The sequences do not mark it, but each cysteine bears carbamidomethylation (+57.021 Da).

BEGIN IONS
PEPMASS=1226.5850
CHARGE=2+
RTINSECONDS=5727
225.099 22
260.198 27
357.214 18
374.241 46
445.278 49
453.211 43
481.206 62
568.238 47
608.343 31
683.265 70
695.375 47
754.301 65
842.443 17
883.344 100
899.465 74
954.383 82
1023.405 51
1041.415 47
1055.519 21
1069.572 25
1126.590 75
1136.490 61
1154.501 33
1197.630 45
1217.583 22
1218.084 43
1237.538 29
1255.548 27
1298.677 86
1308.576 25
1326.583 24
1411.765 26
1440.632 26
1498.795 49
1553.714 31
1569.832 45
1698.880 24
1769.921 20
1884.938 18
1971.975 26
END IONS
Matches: {"DLDHSDAEASITAGGIGFSYANIK": "99%"}
Modifications: none; Chemical formula: C106H162N28O39; Monoisotopic mass: 2451.1554 Da; Precursor error: +0.0 ppm; Intensity explained: 99%; Backbone bonds with an ion: 19 of 23; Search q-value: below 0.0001; Measured neutral mass: 2451.155 Da
Marked peaks: HS internal at 225.099, y2 at 260.198, y3-NH3 at 357.214, y3 at 374.241, y4 at 445.278, a4 at 453.211, b4 at 481.206, b5 at 568.238, y5 at 608.343, b6 at 683.265, y6 at 695.375, b7 at 754.301, y7 at 842.443, b8 at 883.344, y8 at 899.465, b9 at 954.383, b10-H2O at 1023.405, b10 at 1041.415, y10 at 1069.572, y11 at 1126.590, b11-H2O at 1136.490, b11 at 1154.501, y12 at 1197.630, p-H2O(2+) at 1217.583, p-NH3(2+) at 1218.084, b12-H2O at 1237.538, b12 at 1255.548, y13 at 1298.677, b13-H2O at 1308.576, b13 at 1326.583, y14 at 1411.765, b15 at 1440.632, y15 at 1498.795, b16 at 1553.714, y16 at 1569.832, y17 at 1698.880, y18 at 1769.921, y19 at 1884.938, y20 at 1971.975

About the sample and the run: Sampled organism(s): Bombyx mori. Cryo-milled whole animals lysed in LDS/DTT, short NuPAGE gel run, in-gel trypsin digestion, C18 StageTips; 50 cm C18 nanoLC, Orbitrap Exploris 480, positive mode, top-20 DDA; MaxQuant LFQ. Sample conditions: material: whole animal; time: pupa, day 3 post-pupation; stage: pupa. The protein sample was treated with trypsin for digestion. Run on Orbitrap Exploris 480, fragmented with HCD.